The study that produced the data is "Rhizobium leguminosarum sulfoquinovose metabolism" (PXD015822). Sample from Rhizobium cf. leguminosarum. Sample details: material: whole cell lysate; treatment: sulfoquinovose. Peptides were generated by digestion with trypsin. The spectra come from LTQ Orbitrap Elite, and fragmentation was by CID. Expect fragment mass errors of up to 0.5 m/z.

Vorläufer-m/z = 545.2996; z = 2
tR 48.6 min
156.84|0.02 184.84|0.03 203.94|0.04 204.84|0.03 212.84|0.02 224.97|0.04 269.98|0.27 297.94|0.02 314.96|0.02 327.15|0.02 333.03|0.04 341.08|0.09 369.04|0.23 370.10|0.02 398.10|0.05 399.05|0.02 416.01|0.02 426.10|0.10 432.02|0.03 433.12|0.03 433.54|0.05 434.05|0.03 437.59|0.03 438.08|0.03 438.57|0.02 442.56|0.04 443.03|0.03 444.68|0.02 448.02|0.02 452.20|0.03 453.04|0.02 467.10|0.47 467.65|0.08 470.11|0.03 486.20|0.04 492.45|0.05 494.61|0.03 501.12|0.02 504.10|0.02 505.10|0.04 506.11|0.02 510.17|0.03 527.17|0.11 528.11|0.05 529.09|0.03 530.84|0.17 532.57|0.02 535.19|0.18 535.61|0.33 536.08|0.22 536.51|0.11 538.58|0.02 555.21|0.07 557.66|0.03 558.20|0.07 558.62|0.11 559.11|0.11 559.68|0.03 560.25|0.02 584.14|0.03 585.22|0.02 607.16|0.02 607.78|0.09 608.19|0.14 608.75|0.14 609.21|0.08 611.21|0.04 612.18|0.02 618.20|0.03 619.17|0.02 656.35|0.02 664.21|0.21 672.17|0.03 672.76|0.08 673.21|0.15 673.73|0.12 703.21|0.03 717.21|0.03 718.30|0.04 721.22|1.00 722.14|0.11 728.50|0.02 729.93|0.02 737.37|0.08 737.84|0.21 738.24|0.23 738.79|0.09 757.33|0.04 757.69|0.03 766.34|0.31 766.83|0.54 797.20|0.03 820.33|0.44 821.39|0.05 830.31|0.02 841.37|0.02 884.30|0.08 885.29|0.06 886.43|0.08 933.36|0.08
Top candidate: GVIVGEPSFGK, probability 0.99
PTMs: none
Matched intensity: 43%
Cleavages seen: 7 of 10
Observed mass: 1088.585 Da
Order not fixed by the main ion series: G1-V2, S8-F9, G10-K11
Ions assigned:
203.94  y2
438.08  y4
535.19  y5
664.21  y6
721.22  y7
820.33  y8
933.36  y9
467.10  y9++
269.98  b3
369.04  b4
426.10  b5
555.21  b6
886.43  b9
703.21  y7-H2O
341.08  a4
527.17  a6
536.08  p-H2O++
370.10  b4 13C
722.14  y7 13C
821.39  y8 13C